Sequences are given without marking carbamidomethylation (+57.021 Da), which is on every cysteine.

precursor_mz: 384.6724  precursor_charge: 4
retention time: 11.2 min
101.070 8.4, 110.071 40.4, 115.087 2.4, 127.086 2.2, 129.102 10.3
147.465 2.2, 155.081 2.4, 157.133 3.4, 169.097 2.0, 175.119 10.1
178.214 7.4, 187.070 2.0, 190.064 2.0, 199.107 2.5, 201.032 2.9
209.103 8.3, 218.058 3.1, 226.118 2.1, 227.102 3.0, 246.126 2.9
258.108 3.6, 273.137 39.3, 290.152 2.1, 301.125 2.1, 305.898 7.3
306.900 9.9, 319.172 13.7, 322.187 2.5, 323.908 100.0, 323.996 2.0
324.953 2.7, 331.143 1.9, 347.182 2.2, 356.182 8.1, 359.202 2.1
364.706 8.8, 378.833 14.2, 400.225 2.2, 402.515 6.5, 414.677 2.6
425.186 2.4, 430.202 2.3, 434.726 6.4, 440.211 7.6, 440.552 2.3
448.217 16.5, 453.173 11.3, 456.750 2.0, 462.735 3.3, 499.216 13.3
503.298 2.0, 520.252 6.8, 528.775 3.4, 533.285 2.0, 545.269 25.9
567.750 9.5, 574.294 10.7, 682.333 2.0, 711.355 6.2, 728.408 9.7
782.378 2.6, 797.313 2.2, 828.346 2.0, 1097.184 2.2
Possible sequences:
  GCLAHGEEHPEGSR (0.99)
Modified residues: only the fixed ones | Calculated mass: 1534.6583 Da | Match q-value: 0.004 | Neutral mass: 1534.660 Da | Residues the ladder does not order: G1-C2, G6-E8, G12-S13
Identified fragments:
101.070 8.4 [n/a], 110.071 40.4 [Imm-H], 115.087 2.4 [n/a], 127.086 2.2 [n/a], 129.102 10.3 [n/a]
147.465 2.2 [n/a], 155.081 2.4 [n/a], 157.133 3.4 [n/a], 169.097 2.0 [n/a], 175.119 10.1 [y1+]
178.214 7.4 [n/a], 187.070 2.0 [internal GE], 190.064 2.0 [a2+], 199.107 2.5 [internal PE-CO], 201.032 2.9 [n/a]
209.103 8.3 [internal AH], 218.058 3.1 [b2+], 226.118 2.1 [n/a], 227.102 3.0 [internal PE], 246.126 2.9 [n/a]
258.108 3.6 [n/a], 273.137 39.3 [y5++], 290.152 2.1 [n/a], 301.125 2.1 [n/a], 305.898 7.3 [n/a]
306.900 9.9 [n/a], 319.172 13.7 [y3+], 322.187 2.5 [internal LAH], 323.908 100.0 [n/a], 323.996 2.0 [n/a]
324.953 2.7 [n/a], 331.143 1.9 [b3+], 347.182 2.2 [n/a], 356.182 8.1 [n/a], 359.202 2.1 [n/a]
364.706 8.8 [n/a], 378.833 14.2 [y10+++], 400.225 2.2 [n/a], 402.515 6.5 [y11+++], 414.677 2.6 [n/a]
425.186 2.4 [n/a], 430.202 2.3 [y4-H2O+], 434.726 6.4 [n/a], 440.211 7.6 [y12+++], 440.552 2.3 [y12+++ isotope]
448.217 16.5 [y4+], 453.173 11.3 [internal HGEE], 456.750 2.0 [n/a], 462.735 3.3 [n/a], 499.216 13.3 [y9++]
503.298 2.0 [n/a], 520.252 6.8 [n/a], 528.775 3.4 [n/a], 533.285 2.0 [n/a], 545.269 25.9 [y5+]
567.750 9.5 [y10++], 574.294 10.7 [n/a], 682.333 2.0 [y6+], 711.355 6.2 [n/a], 728.408 9.7 [n/a]
782.378 2.6 [n/a], 797.313 2.2 [n/a], 828.346 2.0 [n/a], 1097.184 2.2 [n/a]

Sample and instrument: Recorded for this sample: run type: standard; material: synthetic tryptic peptide pool. Tandem mass spectra were obtained on Orbitrap Fusion ETD by means of HCD fragmentation. Material: synthetic peptides.